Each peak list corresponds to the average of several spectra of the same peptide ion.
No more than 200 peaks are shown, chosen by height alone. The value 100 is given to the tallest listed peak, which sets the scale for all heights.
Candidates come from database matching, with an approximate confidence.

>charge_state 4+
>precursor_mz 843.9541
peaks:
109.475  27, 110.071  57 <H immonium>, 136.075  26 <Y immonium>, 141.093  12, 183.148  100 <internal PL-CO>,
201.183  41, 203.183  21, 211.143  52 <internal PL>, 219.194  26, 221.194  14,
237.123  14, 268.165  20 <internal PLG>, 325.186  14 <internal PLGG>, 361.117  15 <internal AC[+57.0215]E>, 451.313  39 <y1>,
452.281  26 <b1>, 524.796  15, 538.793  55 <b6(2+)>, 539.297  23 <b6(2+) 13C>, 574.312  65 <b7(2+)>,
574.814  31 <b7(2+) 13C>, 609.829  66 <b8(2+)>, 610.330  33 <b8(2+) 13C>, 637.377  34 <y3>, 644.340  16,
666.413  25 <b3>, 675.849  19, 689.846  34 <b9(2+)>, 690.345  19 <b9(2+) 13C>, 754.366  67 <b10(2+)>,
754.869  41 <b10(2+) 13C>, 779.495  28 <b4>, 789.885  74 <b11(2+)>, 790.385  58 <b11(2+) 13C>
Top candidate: [+304.2054]-FTLLC[+57.0215]HAAC[+57.0215]EAPLVLPLGGFTYGEK[+304.2054]
Posterior probability: 99%
Modified residues: an iTRAQ 8-plex tag on the N-terminus, carbamidomethylation on C5, carbamidomethylation on C9 and an iTRAQ 8-plex tag on K25
Monoisotopic mass: 3371.7872 Da
Explained intensity: 83%
Bond coverage: 11 of 24
Source protein: Starch synthase 1, chloroplastic/amyloplastic (SS1, Q9FNF2)
Residues whose order the peaks leave open: T2-L3, C5-H6, P12-Y22, G23-E24

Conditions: The specimen is from Arabidopsis thaliana. MS2 fragmentation method: HCD.